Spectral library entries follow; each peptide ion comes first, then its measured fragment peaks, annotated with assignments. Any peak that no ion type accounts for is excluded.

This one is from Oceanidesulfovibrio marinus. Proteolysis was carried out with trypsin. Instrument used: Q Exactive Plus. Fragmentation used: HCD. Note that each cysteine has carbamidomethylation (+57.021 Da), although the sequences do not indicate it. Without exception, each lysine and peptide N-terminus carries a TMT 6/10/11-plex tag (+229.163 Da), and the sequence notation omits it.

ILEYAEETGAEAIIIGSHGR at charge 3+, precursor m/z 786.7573
102.055; 34 imm E
136.076; 19 imm Y
175.119; 14 y1
201.087; 40 AE internal
230.170; 19 intact tag
258.108; 14 GAE internal
259.092; 17 EE internal
359.155; 15 ETGA internal
456.230; 17 y4
513.252; 89 y5
585.381; 34 b3
609.315; 80 y6-NH3
626.336; 88 y6
739.420; 100 y7
748.444; 46 b4
819.481; 57 b5
852.504; 48 y8
923.542; 47 y9
948.524; 50 b6
1052.586; 29 y10
1077.566; 35 b7
1178.614; 15 b8
1180.641; 23 y12
Certainty: firm

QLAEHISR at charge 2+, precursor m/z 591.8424
110.071; 48 imm H
158.092; 16 y1-NH3
175.119; 100 y1
230.170; 95 intact tag
358.228; 38 b1
404.728; 75 b5(2+)
471.313; 18 b2
512.293; 41 y4
542.351; 16 b3
582.839; 31 precursor-H2O(2+)
583.332; 51 precursor-NH3(2+)
671.391; 54 b4
808.452; 25 b5
825.458; 29 y7
Certainty: firm

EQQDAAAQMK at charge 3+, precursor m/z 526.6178
101.071; 13 imm Q
230.170; 26 intact tag
359.213; 10 b1
376.275; 100 y1
487.271; 25 b2
507.316; 91 y2
618.346; 23 y3-NH3
635.375; 38 y3
706.412; 27 y4
730.356; 66 b4
773.402; 9 a5
801.393; 45 b5
872.431; 35 b6
943.472; 10 b7
Certainty: firm